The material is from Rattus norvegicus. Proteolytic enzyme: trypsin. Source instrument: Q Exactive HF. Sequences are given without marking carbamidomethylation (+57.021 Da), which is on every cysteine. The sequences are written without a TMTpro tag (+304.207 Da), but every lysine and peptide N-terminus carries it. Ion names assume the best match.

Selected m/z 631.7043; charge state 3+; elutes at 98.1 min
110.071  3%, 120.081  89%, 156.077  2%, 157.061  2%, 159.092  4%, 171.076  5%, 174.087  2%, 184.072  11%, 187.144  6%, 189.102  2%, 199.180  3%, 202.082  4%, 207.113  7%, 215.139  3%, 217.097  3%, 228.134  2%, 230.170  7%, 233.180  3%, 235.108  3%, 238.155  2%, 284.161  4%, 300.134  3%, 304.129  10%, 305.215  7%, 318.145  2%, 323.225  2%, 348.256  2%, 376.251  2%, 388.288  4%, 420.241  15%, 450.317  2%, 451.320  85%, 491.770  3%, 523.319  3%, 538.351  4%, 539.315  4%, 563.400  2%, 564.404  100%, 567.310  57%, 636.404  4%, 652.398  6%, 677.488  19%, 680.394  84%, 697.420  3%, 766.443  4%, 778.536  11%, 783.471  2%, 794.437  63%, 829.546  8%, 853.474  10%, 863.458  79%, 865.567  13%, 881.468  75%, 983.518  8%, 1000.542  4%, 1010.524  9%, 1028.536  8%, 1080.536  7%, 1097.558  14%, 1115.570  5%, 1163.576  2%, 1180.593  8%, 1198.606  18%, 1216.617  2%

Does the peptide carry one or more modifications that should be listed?
None.

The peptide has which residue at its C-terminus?
Lysine (K).

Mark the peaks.
m/z 564.404: y2
m/z 120.081: imm. F
m/z 451.320: y1
m/z 680.394: b3
m/z 863.458: b5-H2O
m/z 881.468: b5
m/z 794.437: b4
m/z 567.310: b2
m/z 677.488: y3
m/z 1198.606: b8-H2O
m/z 420.241: b1
m/z 1097.558: b7-H2O
m/z 865.567: y5
m/z 184.072: NS-H2O internal
m/z 778.536: y4
m/z 853.474: a5
m/z 1010.524: b6-H2O
m/z 1028.536: b6
m/z 207.113: SF-CO internal
m/z 305.215: tag ion
m/z 652.398: a3
m/z 187.144: TL-CO internal
m/z 1115.570: b7
m/z 1000.542: a6
m/z 202.082: NS internal
m/z 766.443: a4
m/z 539.315: a2
m/z 235.108: SF internal
m/z 217.097: SF-H2O internal
m/z 215.139: TL internal
m/z 1216.617: b8
m/z 228.134: LN internal
m/z 174.087: NS-CO internal

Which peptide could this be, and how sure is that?
  DFLNSFSTLLK, probability 99%

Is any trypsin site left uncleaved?
Zero.

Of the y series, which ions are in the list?
y1, y2, y3, y4 and y5.

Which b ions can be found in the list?
b1, b2, b3, b4, b5, b6, b7 and b8.

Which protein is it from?
Guanylate cyclase soluble subunit alpha-1 (Gucy1a1, P19686), residues 160 to 170 (other genes whose proteins hold it: 1).